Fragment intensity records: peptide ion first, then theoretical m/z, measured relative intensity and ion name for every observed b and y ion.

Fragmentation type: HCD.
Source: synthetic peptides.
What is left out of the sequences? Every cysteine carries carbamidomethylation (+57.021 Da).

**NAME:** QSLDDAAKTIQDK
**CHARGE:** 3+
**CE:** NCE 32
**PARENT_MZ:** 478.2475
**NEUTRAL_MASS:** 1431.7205
# mass	height	annotation
147.113	200	y1
216.098	30	b2
262.140	270	y2
366.716	120	y6^2+
390.198	180	y3
402.235	100	y7^2+
437.753	370	y8^2+
495.267	430	y9^2+
503.282	170	y4
552.780	999	y10^2+
604.330	669	y5
609.322	260	y11^2+
643.815	40	b12^2+
652.838	120	y12^2+
732.425	270	y6
803.462	170	y7
874.499	70	y8
989.526	40	y9
1104.553	50	y10

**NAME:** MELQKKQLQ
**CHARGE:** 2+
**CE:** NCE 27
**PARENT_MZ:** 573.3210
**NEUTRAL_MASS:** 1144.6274
# mass	height	annotation
147.076	589	y1
260.160	260	y2
261.090	809	b2
374.174	200	b3
386.737	50	y6^2+
388.219	50	y3
443.279	999	y7^2+
500.286	460	b8^2+
502.233	110	b4
507.801	360	y8^2+
516.314	230	y4
630.328	40	b5
644.409	310	y5
758.423	70	b6
772.468	230	y6
885.552	280	y7
886.482	130	b7
999.566	250	b8
1014.594	70	y8

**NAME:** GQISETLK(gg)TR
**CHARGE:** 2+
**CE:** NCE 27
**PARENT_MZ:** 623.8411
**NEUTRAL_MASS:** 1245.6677
# mass	height	annotation
175.119	40	y1
186.087	699	b2
276.167	100	y2
299.171	140	b3
386.203	40	b4
474.759	40	y7^2+
518.305	190	y3
531.301	130	y8^2+
616.294	10	b6
631.389	200	y4
729.378	10	b7
732.436	320	y5
861.479	260	y6
948.511	999	y7
971.516	30	b8
1061.595	410	y8

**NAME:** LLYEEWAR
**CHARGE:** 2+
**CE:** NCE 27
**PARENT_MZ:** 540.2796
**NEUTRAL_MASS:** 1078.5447
# mass	height	annotation
175.119	30	y1
227.175	380	b2
246.156	30	y2
390.239	30	b3
427.196	150	y6^2+
432.235	80	y3
483.738	30	y7^2+
561.278	190	y4
690.321	260	y5
853.384	999	y6
966.468	110	y7